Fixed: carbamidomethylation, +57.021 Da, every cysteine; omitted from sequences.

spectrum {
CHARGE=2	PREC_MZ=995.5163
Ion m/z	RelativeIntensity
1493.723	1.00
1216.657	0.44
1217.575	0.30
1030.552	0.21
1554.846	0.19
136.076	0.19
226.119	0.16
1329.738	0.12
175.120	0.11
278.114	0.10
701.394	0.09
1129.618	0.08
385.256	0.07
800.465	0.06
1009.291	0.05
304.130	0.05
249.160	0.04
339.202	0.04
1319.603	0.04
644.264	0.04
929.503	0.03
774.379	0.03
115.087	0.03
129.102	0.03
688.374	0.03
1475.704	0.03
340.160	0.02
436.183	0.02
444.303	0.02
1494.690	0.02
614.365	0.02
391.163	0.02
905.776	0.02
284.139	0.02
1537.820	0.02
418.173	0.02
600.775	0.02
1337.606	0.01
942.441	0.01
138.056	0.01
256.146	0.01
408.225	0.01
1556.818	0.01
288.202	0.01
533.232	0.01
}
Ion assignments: 1216.66: y11, 1030.55: y9, 1554.85: y14, 136.08: imm(Y), 226.12: internal PQ, 1329.74: y12, 175.12: y1, 278.11: internal YN, 701.39: y6, 1129.62: y10, 385.26: y3, 800.47: y7, 304.13: b3-H2O, 339.20: internal PQI, 644.26: b6-NH3, 929.50: y8, 774.38: b7, 340.16: internal NPQ, 436.18: b4, 614.37: y5, 1537.82: y14-NH3, 418.17: b4-H2O, 288.20: y2, 533.23: b5
Plausible peptides:
* GTYNPQISVTEVSTQPLR: high, 99%
Elemental formula: C86H140N24O30 | Calculated mass: 1989.0167 Da | Mass error: +0.7 ppm | Matched intensity: 55% | Taxon: Trypanosoma brucei | Measured neutral mass: 1989.018 Da

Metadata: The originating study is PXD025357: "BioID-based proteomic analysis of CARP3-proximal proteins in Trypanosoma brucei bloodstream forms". The analysed material came from Trypanosoma brucei. The sample: material: cells; time: bloodstream form. Protease: trypsin. The experiment used Q Exactive as its mass spectrometer. Fragment m/z values are singly charged equivalents where a charge could be assigned, and as recorded otherwise.